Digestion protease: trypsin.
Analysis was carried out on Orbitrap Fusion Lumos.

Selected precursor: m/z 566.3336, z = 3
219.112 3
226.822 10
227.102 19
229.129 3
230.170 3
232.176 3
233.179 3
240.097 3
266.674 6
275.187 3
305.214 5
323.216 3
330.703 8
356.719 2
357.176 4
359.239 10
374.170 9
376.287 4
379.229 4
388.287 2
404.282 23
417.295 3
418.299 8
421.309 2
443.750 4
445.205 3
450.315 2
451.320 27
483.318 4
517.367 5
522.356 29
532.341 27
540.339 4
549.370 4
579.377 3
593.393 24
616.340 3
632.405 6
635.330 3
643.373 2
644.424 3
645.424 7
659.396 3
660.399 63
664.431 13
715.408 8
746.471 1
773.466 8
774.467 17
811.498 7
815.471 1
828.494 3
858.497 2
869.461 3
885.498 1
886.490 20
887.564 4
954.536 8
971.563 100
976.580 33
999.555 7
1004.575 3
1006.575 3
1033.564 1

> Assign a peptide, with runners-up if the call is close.
- (tmtpro)-VQQPEFAAAK(tmtpro) | 99%

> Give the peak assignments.
y1 451.32, y2 522.36, y3 593.39, y4 664.43, y5 811.50, b1 404.28, b2 532.34, b3 660.40, b5 886.49, b6 1033.56, b3-NH3 643.37, b5-NH3 869.46, a1 376.29, a3 632.41, a5 858.50, internal FA 219.11, internal PE 227.10, internal PEF 374.17, internal PEFA 445.21, cleaved tag 305.21

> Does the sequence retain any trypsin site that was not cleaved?
It has none.

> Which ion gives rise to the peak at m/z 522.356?
The peak at m/z 522.356 is assigned to y2, which represents the last 2 residues (AK), charge 1+.

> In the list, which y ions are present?
y1, y2, y3, y4 and y5.

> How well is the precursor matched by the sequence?
The calculated m/z equals 566.3341; accordingly, the error equals -0.9 ppm.